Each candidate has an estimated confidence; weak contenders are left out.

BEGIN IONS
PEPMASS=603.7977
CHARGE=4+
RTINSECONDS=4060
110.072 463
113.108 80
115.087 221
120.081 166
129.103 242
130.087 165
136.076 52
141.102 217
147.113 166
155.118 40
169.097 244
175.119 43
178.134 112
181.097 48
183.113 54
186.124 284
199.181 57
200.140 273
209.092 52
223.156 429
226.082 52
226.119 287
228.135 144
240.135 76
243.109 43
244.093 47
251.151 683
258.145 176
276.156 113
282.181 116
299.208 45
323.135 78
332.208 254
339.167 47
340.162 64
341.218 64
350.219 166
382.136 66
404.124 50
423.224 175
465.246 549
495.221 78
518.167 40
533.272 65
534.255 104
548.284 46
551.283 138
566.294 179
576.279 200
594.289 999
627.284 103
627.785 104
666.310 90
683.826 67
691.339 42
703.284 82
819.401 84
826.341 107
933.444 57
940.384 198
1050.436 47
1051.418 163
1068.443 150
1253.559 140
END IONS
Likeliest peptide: HLVDEPQNLIK(+57.02)QNC(+57.02)DQFEK
Chance of being right: 0.90
Formula: C103H162N30O35S
Precursor error: +3.2 ppm
Explained intensity: 79%
Measured neutral mass: 2411.162 Da
Residues whose order the peaks leave open: H1-L2
What each peak is: y1 at 147.113; y2 at 276.156; y3 at 423.224; y4 at 551.283; y5 at 666.310; y6 at 826.341; y7 at 940.384; y8 at 1068.443; y9 at 1253.559; y9^2 at 627.284; y10^2 at 683.826; b2 at 251.151; b3 at 350.219; b4 at 465.246; b5 at 594.289; b6 at 691.339; b7 at 819.401; b8 at 933.444; y1-18 at 129.103; y1-17 at 130.087; y2-18 at 258.145; y4-18 at 533.272; y4-17 at 534.255; y8-18 at 1050.436; y8-17 at 1051.418; b3-18 at 332.208; b5-18 at 576.279; a2 at 223.156; a5 at 566.294; int(NL-28) at 200.140; int(PQ) at 226.119; int(NL) at 228.135; int(QN) at 243.109; int(DQ) at 244.093; int(IK(+57.02)) at 299.208; int(PQN) at 340.162; int(NLI) at 341.218; int(C(+57.02)DQ) at 404.124; int(QNC(+57.02)D) at 518.167; imm. H at 110.072; imm. F at 120.081; y9^2 M+1 at 627.785

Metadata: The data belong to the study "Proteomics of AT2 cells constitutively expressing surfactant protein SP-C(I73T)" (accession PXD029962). The sample originates from Mus musculus. Experimental condition: strain: C57BL/6J; material: isolated lung alveolar type 2 cells; genotype: wild type (WT/CreERT). Enzyme used for proteolysis: trypsin. Instrument: Q Exactive HF, HCD.